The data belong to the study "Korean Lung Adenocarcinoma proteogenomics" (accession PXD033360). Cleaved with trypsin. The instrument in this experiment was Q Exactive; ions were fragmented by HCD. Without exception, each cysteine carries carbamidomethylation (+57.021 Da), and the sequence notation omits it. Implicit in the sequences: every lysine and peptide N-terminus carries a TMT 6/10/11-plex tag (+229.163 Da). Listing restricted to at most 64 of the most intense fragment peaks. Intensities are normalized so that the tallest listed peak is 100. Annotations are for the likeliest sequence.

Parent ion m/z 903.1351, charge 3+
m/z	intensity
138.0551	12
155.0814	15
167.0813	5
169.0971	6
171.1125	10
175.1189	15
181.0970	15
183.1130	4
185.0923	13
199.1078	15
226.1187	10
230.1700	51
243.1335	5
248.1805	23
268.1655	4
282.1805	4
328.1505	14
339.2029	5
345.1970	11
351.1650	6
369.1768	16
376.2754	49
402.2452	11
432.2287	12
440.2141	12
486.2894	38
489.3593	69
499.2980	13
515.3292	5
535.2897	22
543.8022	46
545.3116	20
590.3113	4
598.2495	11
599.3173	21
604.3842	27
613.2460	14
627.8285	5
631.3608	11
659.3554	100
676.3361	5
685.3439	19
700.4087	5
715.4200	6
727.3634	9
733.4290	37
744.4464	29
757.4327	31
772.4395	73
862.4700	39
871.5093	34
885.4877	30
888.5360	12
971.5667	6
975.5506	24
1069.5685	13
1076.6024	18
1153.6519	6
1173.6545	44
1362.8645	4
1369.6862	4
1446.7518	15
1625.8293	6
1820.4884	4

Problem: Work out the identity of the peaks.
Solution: 376.2754 -> y1 | 489.3593 -> y2 | 604.3842 -> y3 | 733.4290 -> y4 | 862.4700 -> y5 | 975.5506 -> y6 | 1076.6024 -> y7 | 1173.6545 -> y8 | 1446.7518 -> y11 | 345.1970 -> b1 | 432.2287 -> b2 | 545.3116 -> b3 | 659.3554 -> b4 | 772.4395 -> b5 | 871.5093 -> b6 | 715.4200 -> y4-H2O | 1069.5685 -> b8-CH4SO | 1369.6862 -> b11-CH4SO | 631.3608 -> a4 | 744.4464 -> a5 | 171.1125 -> TP-CO internal | 181.0970 -> TP-H2O internal | 199.1078 -> TP internal | 243.1335 -> LE internal | 230.1700 -> intact tag

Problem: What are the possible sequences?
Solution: DSLNIVM[Oxidation]DQGDTPTLEEDLK (confidence 0.90)

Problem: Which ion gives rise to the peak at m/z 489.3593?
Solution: m/z: 489.3593 | Ion: y2 | Description: the last 2 residues (LK), charge 1+

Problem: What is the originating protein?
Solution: Triacylglycerol hydrolase DDHD2 (DDHD2, O94830), residues 376 to 395.

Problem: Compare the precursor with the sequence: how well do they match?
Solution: Against the calculated m/z of 903.1298, the error is +5.9 ppm.